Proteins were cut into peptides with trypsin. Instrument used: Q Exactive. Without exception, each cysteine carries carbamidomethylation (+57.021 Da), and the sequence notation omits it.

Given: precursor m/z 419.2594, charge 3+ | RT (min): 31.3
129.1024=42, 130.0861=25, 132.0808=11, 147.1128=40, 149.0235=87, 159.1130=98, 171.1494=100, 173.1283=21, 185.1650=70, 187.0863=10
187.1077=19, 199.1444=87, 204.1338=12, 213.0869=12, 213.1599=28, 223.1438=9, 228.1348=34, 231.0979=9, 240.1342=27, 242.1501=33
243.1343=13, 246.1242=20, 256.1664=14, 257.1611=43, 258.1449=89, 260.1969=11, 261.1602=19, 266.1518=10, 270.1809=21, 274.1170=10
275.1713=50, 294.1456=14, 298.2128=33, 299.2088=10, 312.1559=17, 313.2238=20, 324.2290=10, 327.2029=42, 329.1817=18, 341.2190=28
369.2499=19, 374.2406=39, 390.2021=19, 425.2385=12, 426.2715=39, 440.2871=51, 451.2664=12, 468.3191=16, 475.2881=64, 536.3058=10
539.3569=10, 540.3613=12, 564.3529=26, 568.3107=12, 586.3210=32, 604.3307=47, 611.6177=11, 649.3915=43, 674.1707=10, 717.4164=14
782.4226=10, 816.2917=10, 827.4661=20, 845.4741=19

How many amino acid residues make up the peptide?
12 residues in total.

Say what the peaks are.
* 147.1128 = y1
* 275.1713 = y2
* 374.2406 = y3
* 475.2881 = y4
* 604.3307 = y5
* 717.4164 = y6
* 845.4741 = y8
* 199.1444 = b2
* 298.2128 = b3
* 468.3191 = b5
* 539.3569 = b6
* 129.1024 = y1-H2O
* 130.0861 = y1-NH3
* 257.1611 = y2-H2O
* 258.1449 = y2-NH3
* 586.3210 = y5-H2O
* 827.4661 = y8-H2O
* 171.1494 = a2
* 242.1501 = internal IGA
* 270.1809 = internal VIG
* 329.1817 = internal TVQ
* 341.2190 = internal VIGA
* 369.2499 = internal VVIG

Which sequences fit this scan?
VVVIGALETVQK
Probability correct: 0.99

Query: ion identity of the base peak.
The ion a2 accounts for m/z 171.1494: the first 2 residues (VV), charge 1+, minus CO.

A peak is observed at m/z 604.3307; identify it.
m/z 604.3307 is due to y5, that is, the last 5 residues (ETVQK), charge 1+.